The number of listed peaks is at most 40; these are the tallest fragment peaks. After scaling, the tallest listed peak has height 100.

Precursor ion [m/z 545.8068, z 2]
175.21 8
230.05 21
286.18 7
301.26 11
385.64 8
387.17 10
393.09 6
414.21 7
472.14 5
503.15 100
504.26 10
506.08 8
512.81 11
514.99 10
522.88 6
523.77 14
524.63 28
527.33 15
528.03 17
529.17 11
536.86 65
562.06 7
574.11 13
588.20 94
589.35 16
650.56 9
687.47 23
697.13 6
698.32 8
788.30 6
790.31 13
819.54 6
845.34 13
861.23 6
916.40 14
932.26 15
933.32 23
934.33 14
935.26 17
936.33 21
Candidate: (tmt)-ASDALTGAR
Estimated probability: 99%
Modifications: a TMT 6/10/11-plex tag on the N-terminus
Chemical formula: C42[13C]4H80N13[15N]O16
Calculated monoisotopic mass: 1089.5981 Da
Mass error: +0.8 ppm
Backbone bonds with an ion: 6 of 8
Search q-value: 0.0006
Order taken from the database: S2-D3, L5-T6
Ions assigned: 175.21 y1, 301.26 b1, 503.15 b3, 504.26 b3 iso1, 536.86 precursor-H2O 2+, 574.11 b4, 588.20 y6, 589.35 y6 iso1, 788.30 b6, 790.31 y8, 845.34 b7, 916.40 b8

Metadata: Organisms in this study: Homo sapiens and Mus musculus. The sample: material: hippocampus; tmt channels: Ubqln2 knockout and wild type littermates mixed; method: TMT10-plex SPS-MS3, Orbitrap Fusion; fraction: 11. Enzyme: trypsin. The spectra were recorded with CID fragmentation. MS2 resolution: low (0.5 m/z tolerance).